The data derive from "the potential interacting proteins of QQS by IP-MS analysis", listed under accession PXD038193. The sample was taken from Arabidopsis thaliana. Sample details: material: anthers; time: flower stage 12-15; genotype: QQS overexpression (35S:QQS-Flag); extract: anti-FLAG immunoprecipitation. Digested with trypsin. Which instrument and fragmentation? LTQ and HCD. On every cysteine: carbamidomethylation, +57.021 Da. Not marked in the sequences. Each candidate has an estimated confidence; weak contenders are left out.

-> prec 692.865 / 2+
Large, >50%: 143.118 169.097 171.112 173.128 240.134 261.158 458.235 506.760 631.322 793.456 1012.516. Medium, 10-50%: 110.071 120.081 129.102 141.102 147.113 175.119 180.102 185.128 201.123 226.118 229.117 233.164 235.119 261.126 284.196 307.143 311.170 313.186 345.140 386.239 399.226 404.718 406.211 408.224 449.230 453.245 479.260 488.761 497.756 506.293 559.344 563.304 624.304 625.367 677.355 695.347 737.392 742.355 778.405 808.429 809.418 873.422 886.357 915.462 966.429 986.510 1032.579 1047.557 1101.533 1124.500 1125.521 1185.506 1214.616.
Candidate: AVIDINQPQVCK
Est. probability: 0.99
Formula: C59H101N17O19S
Share of listed intensity explained: 25%
Bond coverage: 8 of 11
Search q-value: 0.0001
Interpreted peaks: b2 171.112 | y5 631.322 | a2 143.118 | y2 307.143 | y7 873.422 | y9 1101.533 | b4 399.226 | y1 147.113 | y1-H2O 129.102 | int INQP 453.245 | y3 406.211 | y8 986.510 | y10 1214.616 | b3 284.196 | y6-NH3 742.355